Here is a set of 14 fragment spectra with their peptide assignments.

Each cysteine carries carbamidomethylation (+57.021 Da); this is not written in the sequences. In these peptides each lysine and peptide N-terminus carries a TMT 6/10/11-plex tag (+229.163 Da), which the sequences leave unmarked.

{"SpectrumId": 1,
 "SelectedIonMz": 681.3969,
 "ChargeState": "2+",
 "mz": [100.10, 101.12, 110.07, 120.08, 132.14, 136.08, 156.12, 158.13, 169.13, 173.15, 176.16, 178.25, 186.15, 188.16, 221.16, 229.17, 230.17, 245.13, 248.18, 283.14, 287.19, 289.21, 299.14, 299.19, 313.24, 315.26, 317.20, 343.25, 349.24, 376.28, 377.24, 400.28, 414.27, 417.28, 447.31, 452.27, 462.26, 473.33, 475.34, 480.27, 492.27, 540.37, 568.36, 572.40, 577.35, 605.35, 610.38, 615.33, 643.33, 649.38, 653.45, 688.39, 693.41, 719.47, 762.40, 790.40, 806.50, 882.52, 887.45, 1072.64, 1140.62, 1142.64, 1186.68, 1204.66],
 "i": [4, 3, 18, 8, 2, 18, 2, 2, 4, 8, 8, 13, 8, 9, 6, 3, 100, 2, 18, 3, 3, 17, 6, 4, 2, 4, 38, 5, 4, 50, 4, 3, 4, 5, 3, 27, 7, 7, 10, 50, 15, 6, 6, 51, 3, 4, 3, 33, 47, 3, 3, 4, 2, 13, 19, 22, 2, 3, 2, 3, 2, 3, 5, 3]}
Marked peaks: y1 +K (376.28), y2 +V (475.34), y3 +P (572.40), y4 +F (719.47), y5 +Y (882.52), b1 +S (317.20), b2 +Y (480.27), b3 +Y (643.33), b4 +F (790.40), b5 +P (887.45), b2-H2O (462.26), a1 (289.21), a2 (452.27), a3 (615.33), a4 (762.40), internal FP (245.13), imm(F) (120.08), imm(Y) (136.08), cleaved tag (230.17)
Potential peptides:
1) SYYFPVK: high
Modifications: only the fixed ones
Formula: C62[13C]8H102N10[15N]2O15
Precursor error: -0.3 ppm
Protein: Splicing factor 3B subunit 3 (SF3B3, Q15393)
Residues: 1165-1171
Species: Homo sapiens

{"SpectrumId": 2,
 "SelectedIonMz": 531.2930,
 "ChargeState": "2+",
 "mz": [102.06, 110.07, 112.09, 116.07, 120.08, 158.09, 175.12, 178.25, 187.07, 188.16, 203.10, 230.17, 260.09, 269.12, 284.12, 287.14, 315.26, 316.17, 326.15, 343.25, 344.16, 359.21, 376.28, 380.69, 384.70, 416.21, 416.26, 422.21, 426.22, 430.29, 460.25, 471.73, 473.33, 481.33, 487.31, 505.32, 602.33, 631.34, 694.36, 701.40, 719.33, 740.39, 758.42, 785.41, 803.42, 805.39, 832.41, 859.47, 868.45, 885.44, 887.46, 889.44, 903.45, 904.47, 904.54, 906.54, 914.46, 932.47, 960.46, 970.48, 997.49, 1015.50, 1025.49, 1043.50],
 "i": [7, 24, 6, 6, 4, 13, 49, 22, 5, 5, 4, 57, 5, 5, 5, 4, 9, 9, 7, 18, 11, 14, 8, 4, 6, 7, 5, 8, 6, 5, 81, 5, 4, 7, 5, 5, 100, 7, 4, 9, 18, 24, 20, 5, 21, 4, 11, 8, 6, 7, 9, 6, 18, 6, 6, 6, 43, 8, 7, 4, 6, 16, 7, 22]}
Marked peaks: y1 +R (175.12), y4 +VGE (460.25), y7 +SGD (719.33), b1 +L (343.25), b2 +S (430.29), b3 +G (487.31), b4 +D (602.33), b5 +V (701.40), b6 +G (758.42), b7 +E (887.46), y1-NH3 (158.09), y2-NH3 (287.14), y3-NH3 (344.16), a1 (315.26), a7 (859.47), internal GE (187.07), internal SGD (260.09), imm(E) (102.06), imm(R-NH3) (112.09), cleaved tag (230.17)
Potential peptides:
1) LSGDVGER: high
Modifications: only the fixed ones
Formula: C41[13C]4H77N12[15N]O16
Precursor error: -0.1 ppm
Protein: Kinesin-like protein KIF13B (KIF13B, Q9NQT8)
Residues: 840-847
Species: Homo sapiens

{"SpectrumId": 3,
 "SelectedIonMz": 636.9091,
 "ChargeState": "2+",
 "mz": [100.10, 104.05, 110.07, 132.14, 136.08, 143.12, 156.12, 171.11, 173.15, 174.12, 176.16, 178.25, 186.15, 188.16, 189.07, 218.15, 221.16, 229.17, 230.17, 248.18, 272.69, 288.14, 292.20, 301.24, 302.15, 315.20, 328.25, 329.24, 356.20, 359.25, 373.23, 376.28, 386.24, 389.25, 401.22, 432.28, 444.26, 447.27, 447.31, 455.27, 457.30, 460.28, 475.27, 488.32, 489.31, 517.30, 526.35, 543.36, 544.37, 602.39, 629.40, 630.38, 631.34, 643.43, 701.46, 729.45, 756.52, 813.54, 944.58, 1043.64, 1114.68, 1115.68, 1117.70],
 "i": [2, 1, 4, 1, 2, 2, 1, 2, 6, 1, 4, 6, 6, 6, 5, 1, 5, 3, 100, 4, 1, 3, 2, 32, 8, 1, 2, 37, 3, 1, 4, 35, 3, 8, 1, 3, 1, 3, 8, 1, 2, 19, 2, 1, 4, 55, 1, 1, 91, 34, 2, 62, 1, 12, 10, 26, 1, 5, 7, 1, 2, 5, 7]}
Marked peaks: y1 +K (376.28), y2 +A (447.31), y3 +P (544.37), y4 +V (643.43), y5 +L (756.52), y6 +G (813.54), y7 +M (944.58), b1 +V (329.24), b2 +M (460.28), b3 +G (517.30), b4 +L (630.38), b5 +V (729.45), y1-NH3 (359.25), y3-H2O (526.35), a1 (301.24), a2 (432.28), a3 (489.31), a4 (602.39), a5 (701.46), internal GL-CO (143.12), internal GL (171.11), internal MG (189.07), internal MGL (302.15), internal MGLV (401.22), imm(M) (104.05), cleaved tag (230.17)
Potential peptides:
1) VMGLVPAK: high
Modifications: only the fixed ones
Formula: C53[13C]8H107N11[15N]2O13S
Precursor error: -0.4 ppm
Protein: Fatty acid synthase (FASN, P49327)
Residues: 1613-1620
Species: Homo sapiens

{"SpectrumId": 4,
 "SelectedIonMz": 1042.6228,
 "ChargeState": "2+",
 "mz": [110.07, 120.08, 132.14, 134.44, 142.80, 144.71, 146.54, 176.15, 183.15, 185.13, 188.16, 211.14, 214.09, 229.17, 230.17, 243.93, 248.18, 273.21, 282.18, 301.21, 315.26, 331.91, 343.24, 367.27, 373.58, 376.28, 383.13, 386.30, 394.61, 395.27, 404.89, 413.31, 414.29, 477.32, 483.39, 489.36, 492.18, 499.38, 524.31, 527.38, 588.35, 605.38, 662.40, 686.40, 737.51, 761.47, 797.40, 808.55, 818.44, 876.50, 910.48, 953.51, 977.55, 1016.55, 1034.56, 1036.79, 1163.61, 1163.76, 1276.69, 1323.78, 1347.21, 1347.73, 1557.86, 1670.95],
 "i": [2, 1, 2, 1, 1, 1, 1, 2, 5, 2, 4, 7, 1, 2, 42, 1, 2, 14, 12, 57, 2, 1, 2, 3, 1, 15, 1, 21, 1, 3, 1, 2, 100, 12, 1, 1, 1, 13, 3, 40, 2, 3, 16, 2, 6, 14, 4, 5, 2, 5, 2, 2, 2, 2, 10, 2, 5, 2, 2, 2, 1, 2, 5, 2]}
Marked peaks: y1 +K (376.28), y2 +T (477.32), y3 +Q (605.38), y4 +G (662.40), y5 +V (761.47), y6 +D (876.50), y7 +T (977.55), y8 +G (1034.56), y9 +E (1163.61), y10 +L (1276.69), y11 +A (1347.73), y13 +PL (1557.86), y14 +I (1670.95), b1 +A (301.21), b2 +L (414.29), b3 +I (527.38), b5 +PL (737.51), b6 +A (808.55), b11 (1323.78), y3-NH3 (588.35), y8-H2O (1016.55), a1 (273.21), a2 (386.30), a3 (499.38), internal LA (185.13), internal IP (211.14), internal PLA (282.18), internal IPLA (395.27), internal PLALE (524.31), cleaved tag (230.17)
Potential peptides:
1) ALIPLALEGTDVGQTK: high
Modifications: only the fixed ones
Formula: C88[13C]8H164N20[15N]2O28
Precursor error: +0.8 ppm
Protein: Protein unc-45 homolog A (UNC45A, Q9H3U1)
Residues: 692-707
Species: Homo sapiens

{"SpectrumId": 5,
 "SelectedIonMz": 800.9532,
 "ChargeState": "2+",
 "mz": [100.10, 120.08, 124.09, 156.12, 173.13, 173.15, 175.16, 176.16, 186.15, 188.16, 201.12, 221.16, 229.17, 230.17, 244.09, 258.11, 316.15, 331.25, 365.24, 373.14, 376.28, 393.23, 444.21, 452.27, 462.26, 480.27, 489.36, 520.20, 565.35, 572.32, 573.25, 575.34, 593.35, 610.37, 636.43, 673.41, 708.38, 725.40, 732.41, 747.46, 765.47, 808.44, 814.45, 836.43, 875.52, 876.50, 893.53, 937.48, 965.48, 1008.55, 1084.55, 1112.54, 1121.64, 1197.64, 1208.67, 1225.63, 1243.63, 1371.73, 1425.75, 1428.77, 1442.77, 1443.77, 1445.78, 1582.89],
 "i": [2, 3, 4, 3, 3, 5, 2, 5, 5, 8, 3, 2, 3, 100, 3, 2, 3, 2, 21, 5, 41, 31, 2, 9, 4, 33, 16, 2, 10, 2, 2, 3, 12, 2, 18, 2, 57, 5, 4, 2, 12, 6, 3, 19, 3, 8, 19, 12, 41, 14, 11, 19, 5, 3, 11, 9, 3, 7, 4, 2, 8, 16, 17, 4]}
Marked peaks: y1 +K (376.28), y2 +L (489.36), y3 +F (636.43), y4 +E (765.47), y5 +Q (893.53), y6 +D (1008.55), y7 +I (1121.64), y8 +S (1208.67), b1 +Y (393.23), b2 +S (480.27), b3 +I (593.35), b4 +D (708.38), b5 +Q (836.43), b6 +E (965.48), b7 +F (1112.54), b8 +L (1225.63), y4-H2O (747.46), y5-H2O (875.52), y5-NH3 (876.50), b2-H2O (462.26), b3-H2O (575.34), a1 (365.24), a2 (452.27), a3 (565.35), a5 (808.44), a6 (937.48), a7 (1084.55), a8 (1197.64), internal SI-CO (173.13), internal SI (201.12), internal DQ (244.09), internal QE (258.11), internal SID (316.15), internal DQE (373.14), internal SIDQ (444.21), internal DQEF (520.20), imm(F) (120.08), cleaved tag (230.17)
Potential peptides:
1) YSIDQEFLK: high
Modifications: only the fixed ones
Formula: C69[13C]8H119N13[15N]2O21
Precursor error: +0.3 ppm
Protein: Neurolysin, mitochondrial (NLN, Q9BYT8)
Residues: 373-381
Species: Homo sapiens

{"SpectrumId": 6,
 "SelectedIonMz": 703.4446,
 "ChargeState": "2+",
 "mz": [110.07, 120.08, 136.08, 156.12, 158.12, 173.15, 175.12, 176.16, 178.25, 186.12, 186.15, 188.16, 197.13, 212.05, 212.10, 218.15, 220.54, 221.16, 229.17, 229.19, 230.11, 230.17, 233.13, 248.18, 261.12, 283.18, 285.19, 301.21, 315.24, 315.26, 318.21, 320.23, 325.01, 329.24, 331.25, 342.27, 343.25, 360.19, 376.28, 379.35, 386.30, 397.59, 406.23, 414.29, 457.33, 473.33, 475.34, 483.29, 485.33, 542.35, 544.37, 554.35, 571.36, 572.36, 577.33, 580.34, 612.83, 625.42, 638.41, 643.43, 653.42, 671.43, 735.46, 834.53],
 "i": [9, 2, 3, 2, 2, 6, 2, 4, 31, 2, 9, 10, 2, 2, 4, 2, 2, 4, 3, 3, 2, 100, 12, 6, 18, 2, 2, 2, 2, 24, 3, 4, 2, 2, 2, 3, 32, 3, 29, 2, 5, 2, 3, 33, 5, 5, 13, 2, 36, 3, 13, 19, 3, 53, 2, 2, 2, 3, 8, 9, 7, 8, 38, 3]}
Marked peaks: y1 +K (376.28), y2 +V (475.34), y3 +Y (638.41), y4 +P (735.46), y5 +V (834.53), b1 +L (343.25), b2 +A (414.29), b3 +A (485.33), b4 +S (572.36), b5 +V (671.43), b4-H2O (554.35), b5-H2O (653.42), a1 (315.26), a2 (386.30), a3 (457.33), a4 (544.37), a5 (643.43), internal VP (197.13), internal AAS-H2O (212.10), internal AAS (230.11), internal PY-CO (233.13), internal PY (261.12), internal VPY (360.19), imm(Y) (136.08), cleaved tag (230.17)
Potential peptides:
1) LAASVPYVK: high
Modifications: only the fixed ones
Formula: C61[13C]8H114N12[15N]2O16
Precursor error: +0.0 ppm
Protein: Exportin-7 (XPO7, Q9UIA9)
Residues: 387-395
Species: Homo sapiens

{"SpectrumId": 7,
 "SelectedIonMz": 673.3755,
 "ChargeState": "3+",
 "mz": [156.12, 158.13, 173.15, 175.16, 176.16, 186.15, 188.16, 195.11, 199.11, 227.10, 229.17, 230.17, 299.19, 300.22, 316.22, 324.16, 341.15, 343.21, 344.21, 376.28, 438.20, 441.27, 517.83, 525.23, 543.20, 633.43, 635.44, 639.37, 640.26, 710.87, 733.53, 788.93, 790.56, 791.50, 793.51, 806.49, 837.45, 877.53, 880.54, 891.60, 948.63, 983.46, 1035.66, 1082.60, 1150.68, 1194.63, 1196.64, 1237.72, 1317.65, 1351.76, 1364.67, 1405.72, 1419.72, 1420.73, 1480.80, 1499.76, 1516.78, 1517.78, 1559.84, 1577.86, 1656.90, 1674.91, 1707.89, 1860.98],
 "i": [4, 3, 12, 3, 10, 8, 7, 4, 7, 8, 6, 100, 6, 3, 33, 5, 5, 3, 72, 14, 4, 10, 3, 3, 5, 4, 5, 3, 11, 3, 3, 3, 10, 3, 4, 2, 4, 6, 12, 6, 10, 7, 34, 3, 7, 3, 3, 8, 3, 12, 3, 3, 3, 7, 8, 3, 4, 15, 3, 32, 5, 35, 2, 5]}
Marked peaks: y1 +K (376.28), y2 +K (733.53), y3 +G (790.56), y4 +T (891.60), y5 +G (948.63), y6 +S (1035.66), y7 +D (1150.68), y8 +S (1237.72), y9 +N (1351.76), y10 +E (1480.80), y11 +P (1577.86), y12 +P (1674.91), b1 +N (344.21), b2 +P (441.27), b7 (983.46), y11-H2O (1559.84), y12-H2O (1656.90), a1 (316.22), internal PP (195.11), internal PE-CO (199.11), internal PE (227.10), internal PPE (324.16), internal PEN (341.15), internal PPEN (438.20), internal PPENS (525.23), internal PENSD (543.20), internal PPENSD (640.26), cleaved tag (230.17)
Potential peptides:
1) NPPENSDSGTGKK: high
Modifications: only the fixed ones
Formula: C77[13C]12H147N20[15N]3O29
Precursor error: -0.1 ppm
Protein: Eukaryotic translation initiation factor 5 (EIF5, P55010)
Residues: 144-156
Species: Homo sapiens

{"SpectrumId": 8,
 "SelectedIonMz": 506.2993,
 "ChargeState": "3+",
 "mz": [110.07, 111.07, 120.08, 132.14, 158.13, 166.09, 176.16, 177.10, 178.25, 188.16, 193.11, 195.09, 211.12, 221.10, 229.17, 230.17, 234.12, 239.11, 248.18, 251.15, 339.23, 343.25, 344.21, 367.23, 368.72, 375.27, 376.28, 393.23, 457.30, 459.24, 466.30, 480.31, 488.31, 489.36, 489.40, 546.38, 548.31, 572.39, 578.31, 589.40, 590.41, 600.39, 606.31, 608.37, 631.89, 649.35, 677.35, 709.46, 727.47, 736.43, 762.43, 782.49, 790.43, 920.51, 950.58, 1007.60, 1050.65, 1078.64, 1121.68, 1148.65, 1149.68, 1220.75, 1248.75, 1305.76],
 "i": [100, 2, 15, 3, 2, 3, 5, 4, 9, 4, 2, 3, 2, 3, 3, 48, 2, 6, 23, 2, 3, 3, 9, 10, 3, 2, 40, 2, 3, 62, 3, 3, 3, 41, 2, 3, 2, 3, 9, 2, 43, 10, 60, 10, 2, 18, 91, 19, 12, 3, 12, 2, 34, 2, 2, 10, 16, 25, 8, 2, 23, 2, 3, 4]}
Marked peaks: y1 +K (376.28), y2 +L (489.36), y3 +T (590.41), y4 +H (727.47), b1 +N (344.21), b2 +D (459.24), b3 +F (606.31), b4 +A (677.35), b5 +I (790.43), y3-H2O (572.39), y4-H2O (709.46), a3 (578.31), a4 (649.35), a5 (762.43), internal HT-CO (211.12), internal HT-H2O (221.10), internal HT (239.11), internal IH (251.15), imm(H) (110.07), imm(F) (120.08), cleaved tag (230.17)
Potential peptides:
1) NDFAIHTLK: high
Modifications: only the fixed ones
Formula: C64[13C]8H115N15[15N]2O18
Precursor error: -3.6 ppm
Protein: T-cell immunomodulatory protein (ITFG1, Q8TB96)
Residues: 422-430
Species: Homo sapiens

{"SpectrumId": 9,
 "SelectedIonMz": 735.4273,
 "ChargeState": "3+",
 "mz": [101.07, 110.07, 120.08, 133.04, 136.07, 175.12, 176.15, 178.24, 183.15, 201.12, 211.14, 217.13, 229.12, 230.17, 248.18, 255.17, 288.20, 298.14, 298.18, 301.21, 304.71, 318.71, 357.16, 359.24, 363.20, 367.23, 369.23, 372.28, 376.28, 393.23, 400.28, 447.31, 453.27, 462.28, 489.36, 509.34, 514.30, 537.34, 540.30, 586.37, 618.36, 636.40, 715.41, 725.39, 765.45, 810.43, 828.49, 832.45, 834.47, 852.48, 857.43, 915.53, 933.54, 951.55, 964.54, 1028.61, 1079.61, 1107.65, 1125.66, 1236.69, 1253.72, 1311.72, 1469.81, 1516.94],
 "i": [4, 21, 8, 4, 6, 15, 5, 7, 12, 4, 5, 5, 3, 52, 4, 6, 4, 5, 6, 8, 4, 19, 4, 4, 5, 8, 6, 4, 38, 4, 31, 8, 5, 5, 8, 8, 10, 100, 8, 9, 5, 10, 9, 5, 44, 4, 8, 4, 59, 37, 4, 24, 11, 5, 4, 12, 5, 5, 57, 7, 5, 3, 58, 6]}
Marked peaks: y1 +R (175.12), y2 +L (288.20), y3 +A (359.24), y5 +NL (586.37), y6 +E (715.41), y7 +L (828.49), y8 +S (915.53), y9 +L (1028.61), y10 +P (1125.66), y11 +Q (1253.72), y15²⁺ (834.47), b1 +A (301.21), b2 +V (400.28), b3 +H (537.34), b4 +V (636.40), b4²⁺ (318.71), b5 +E (765.45), b6 +S (852.48), b7 +V (951.55), b8 +Q (1079.61), b8²⁺ (540.30), y10-H2O (1107.65), y11-NH3 (1236.69), y11-H2O²⁺ (618.36), b7-H2O (933.54), a2 (372.28), a3 (509.34), internal PL-CO (183.15), internal LS (201.12), internal PL (211.14), internal VE (229.12), internal PLS (298.18), imm(H) (110.07), cleaved tag (230.17)
Potential peptides:
1) AVHVESVQPLSLENLALR: high
Modifications: only the fixed ones
Formula: C95[13C]4H167N26[15N]O29
Precursor error: +3.3 ppm
Protein: Ran guanine nucleotide release factor (RANGRF, Q9HD47)
Residues: 79-96
Species: Homo sapiens

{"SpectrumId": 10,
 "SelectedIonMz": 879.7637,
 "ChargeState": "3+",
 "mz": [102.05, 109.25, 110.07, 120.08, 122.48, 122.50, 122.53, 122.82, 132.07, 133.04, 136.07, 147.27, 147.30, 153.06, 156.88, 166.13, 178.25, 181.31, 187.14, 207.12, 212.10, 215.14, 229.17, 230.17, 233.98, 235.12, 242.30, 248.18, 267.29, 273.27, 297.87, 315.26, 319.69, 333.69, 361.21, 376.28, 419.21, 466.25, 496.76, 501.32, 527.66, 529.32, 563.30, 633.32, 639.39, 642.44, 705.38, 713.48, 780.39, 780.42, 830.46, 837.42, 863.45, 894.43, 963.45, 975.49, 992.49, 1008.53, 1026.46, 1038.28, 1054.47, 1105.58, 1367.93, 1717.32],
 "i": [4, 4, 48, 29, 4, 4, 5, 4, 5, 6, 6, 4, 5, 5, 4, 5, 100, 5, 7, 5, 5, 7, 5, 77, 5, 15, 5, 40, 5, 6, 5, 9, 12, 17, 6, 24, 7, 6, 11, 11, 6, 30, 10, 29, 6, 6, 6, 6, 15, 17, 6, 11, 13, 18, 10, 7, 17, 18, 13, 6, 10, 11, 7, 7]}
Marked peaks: b1 +M (361.21), b5 (633.32), b6 +F (780.39), b7 +G (837.42), b8 +G (894.43), b9 +C (1054.47), y4-CH4SO (466.25), y5-CH4SO (563.30), y7-CH4SO (705.38), y9-CH4SO (863.45), y10-CH4SO (992.49), y11-CH4SO (1105.58), imm(H) (110.07), imm(F) (120.08), cleaved tag (230.17)
Potential peptides:
1) MTGGGFGGCTVTLLEASAAPHAM[Oxidation]R: fairly high
Modifications: oxidation on M23
Formula: C108[13C]4H182N31[15N]O35S3
Precursor error: -0.7 ppm
Protein: Galactokinase (GALK1, P51570)
Residues: 343-366
Species: Homo sapiens

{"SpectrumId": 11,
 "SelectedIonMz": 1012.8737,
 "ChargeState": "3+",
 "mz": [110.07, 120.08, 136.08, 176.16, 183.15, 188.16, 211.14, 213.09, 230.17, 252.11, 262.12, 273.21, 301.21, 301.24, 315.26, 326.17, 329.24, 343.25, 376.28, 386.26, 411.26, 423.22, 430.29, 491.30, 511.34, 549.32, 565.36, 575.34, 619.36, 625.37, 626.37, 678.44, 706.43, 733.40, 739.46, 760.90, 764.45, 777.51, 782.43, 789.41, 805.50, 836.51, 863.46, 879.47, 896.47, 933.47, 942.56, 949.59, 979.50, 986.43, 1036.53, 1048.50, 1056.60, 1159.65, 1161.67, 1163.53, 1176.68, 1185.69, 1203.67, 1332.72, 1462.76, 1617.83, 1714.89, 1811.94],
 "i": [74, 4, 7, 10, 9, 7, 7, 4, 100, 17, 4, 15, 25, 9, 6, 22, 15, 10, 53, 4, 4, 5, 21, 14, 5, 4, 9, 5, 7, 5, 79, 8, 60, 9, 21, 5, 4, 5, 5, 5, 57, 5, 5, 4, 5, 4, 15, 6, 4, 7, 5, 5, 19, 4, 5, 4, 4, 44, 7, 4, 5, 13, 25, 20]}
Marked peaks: y1 +K (376.28), y2 +D (491.30), b1 +A (301.21), b3 +PL (511.34), b4 +D (626.37), b5 +I (739.46), b6 +P (836.51), b7 +I (949.59), b9 +PD (1161.67), y6-CH4SO (933.47), y7-CH4SO (1048.50), y8-CH4SO (1163.53), y10-CH4SO (1617.83), y11-CH4SO (1714.89), y12-CH4SO (1811.94), a1 (273.21), internal PLD (326.17), internal PIPD (423.22), internal PPPKD (764.45), internal PPKDD (782.43), internal PPPKDD (879.47), cleaved tag (230.17)
Potential peptides:
1) APLDIPIPDPPPKDDEM[Oxidation]ETDK: fairly high
Modifications: oxidation on M17
Formula: C126[13C]12H221N26[15N]3O44S
Precursor error: +0.4 ppm
Protein: Proteasome activator complex subunit 2 (PSME2, Q9UL46)
Residues: 62-82
Species: Homo sapiens

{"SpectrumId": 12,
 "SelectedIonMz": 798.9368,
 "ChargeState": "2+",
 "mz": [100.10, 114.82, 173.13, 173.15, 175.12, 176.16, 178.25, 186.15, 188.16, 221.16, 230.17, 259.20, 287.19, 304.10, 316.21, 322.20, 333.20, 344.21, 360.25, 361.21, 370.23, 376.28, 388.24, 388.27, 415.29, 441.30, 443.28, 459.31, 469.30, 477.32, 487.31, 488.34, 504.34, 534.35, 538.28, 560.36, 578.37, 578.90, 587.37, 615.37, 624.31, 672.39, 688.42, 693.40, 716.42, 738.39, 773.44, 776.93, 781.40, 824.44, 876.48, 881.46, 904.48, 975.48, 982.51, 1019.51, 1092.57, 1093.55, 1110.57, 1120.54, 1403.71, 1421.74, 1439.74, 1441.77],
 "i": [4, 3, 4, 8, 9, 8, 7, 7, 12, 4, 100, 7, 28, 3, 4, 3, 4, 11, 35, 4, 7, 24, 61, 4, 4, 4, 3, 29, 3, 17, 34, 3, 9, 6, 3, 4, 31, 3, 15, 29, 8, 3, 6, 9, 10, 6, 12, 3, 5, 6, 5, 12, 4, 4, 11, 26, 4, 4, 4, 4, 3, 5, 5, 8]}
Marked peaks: y1 +K (376.28), y2 +T (477.32), y3 +T (578.37), y4 +D (693.40), y5 +M (824.44), y6 +G (881.46), y7 +T (982.51), y8 +Q (1110.57), b1 +G (287.19), b2 +T (388.24), b3 +V (487.31), b4 +Q (615.37), b5 +T (716.42), b6 +G (773.44), b7 +M (904.48), b8 +D (1019.51), b9 +T (1120.54), y3-H2O (560.36), y8-H2O (1092.57), y8-NH3 (1093.55), b2-H2O (370.23), b3-H2O (469.30), a1 (259.20), a2 (360.25), a3 (459.31), a4 (587.37), a5 (688.42), a7 (876.48), internal GMD (304.10), cleaved tag (230.17)
Potential peptides:
1) GTVQTGMDTTK: high
Modifications: only the fixed ones
Formula: C61[13C]8H119N15[15N]2O23S
Precursor error: -0.3 ppm
Protein: Perilipin-4 (PLIN4, Q96Q06)
Species: Homo sapiens

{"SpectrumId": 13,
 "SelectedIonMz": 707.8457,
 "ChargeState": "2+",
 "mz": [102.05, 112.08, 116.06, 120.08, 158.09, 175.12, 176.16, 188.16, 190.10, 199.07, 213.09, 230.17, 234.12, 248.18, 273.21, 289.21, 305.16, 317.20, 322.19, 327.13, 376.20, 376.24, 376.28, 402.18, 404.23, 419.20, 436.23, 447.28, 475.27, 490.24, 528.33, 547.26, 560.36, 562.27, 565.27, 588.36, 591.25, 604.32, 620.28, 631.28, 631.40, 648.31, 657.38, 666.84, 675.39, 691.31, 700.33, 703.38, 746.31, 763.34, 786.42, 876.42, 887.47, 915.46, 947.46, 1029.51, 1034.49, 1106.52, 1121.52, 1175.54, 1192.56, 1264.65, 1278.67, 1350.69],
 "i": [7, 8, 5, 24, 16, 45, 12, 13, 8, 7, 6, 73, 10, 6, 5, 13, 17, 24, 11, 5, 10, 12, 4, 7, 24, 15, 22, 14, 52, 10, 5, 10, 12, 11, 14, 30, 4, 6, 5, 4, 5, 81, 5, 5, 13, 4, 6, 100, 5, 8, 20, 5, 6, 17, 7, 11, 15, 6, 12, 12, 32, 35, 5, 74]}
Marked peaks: y1 +R (175.12), y2 +F (322.19), y3 +N (436.23), y4 +E (565.27), b1 +S (317.20), b2 +S (404.23), b3 +A (475.27), b4 +L (588.36), b5 +D (703.38), y1-NH3 (158.09), y2-NH3 (305.16), y3-NH3 (419.20), y4-H2O (547.26), y5-CH4SO (648.31), y6-CH4SO (763.34), y7-CH4SO (876.42), y8-CH4SO (947.46), y9-CH4SO (1034.49), b6-CH4SO (786.42), b7-CH4SO (915.46), b8-CH4SO (1029.51), a1 (289.21), a2 (376.24), a3 (447.28), a4 (560.36), a5 (675.39), imm(F) (120.08), cleaved tag (230.17)
Potential peptides:
1) SSALDM[Oxidation]ENFR: high
Modifications: oxidation on M6
Formula: C56[13C]4H96N15[15N]O21S
Precursor error: +0.5 ppm
Protein: Inter-alpha-trypsin inhibitor heavy chain H2 (ITIH2, P19823)
Residues: 157-166
Species: Homo sapiens

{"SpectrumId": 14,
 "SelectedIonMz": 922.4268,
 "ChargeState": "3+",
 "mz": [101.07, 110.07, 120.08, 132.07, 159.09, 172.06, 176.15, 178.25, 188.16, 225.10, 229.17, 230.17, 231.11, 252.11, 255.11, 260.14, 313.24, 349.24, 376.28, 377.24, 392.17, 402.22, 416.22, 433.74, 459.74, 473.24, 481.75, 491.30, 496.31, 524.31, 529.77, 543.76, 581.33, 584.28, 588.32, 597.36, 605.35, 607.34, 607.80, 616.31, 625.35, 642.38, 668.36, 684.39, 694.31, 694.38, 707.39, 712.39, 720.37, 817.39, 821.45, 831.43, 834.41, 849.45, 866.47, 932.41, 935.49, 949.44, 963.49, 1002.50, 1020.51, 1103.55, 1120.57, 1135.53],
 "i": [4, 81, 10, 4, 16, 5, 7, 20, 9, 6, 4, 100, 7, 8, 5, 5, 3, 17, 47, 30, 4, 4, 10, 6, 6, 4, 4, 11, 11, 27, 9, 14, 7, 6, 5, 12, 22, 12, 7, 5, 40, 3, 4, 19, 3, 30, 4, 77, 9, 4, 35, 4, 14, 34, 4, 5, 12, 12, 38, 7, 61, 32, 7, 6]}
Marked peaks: y1 +K (376.28), y2 +D (491.30), y3 +N (605.35), y4 +D (720.37), y5 +N (834.41), y6 +D (949.44), y7 +W (1135.53), b1 +F (377.24), b2 +F (524.31), b3 +T (625.35), b4 +S (712.39), b5 +H (849.45), b6 +N (963.49), b7 +G (1020.51), b8²⁺ +M[Oxidation] (584.28), y3-NH3 (588.32), y5-NH3 (817.39), y6-NH3 (932.41), b3-H2O (607.34), b4-H2O (694.38), b5-H2O (831.43), b5-H2O²⁺ (416.22), b6-H2O²⁺ (473.24), b7-H2O (1002.50), b8-CH4SO (1103.55), a1 (349.24), a2 (496.31), a3 (597.36), a4 (684.39), a5 (821.45), a6 (935.49), internal SH (225.10), internal HN (252.11), imm(H) (110.07), imm(W) (159.09), cleaved tag (230.17)
Potential peptides:
1) FFTSHNGM[Oxidation]QFSTWDNDNDK: high
Modifications: oxidation on M8
Formula: C116[13C]8H175N29[15N]2O39S
Precursor error: -0.3 ppm
Protein: Fibrinogen gamma chain (FGG, P02679)
Residues: 329-347
Species: Homo sapiens

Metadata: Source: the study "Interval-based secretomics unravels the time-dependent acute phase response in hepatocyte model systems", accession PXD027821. The specimen is from Homo sapiens. Digest: trypsin. Instrument: Q Exactive.